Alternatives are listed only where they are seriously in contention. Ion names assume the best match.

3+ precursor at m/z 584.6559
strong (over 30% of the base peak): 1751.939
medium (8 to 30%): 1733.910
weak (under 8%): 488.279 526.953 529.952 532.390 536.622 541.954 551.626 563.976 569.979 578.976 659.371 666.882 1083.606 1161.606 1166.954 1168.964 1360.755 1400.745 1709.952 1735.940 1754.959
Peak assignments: 578.976 (precursor-NH3^3) | 1360.755 (b12)
Call: RRPRPTTVTTGHTGSK (tentative, 60%)

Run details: The biological source of the sample is Mus musculus. There was no protease digestion in this experiment. Data acquired on timsTOF Pro.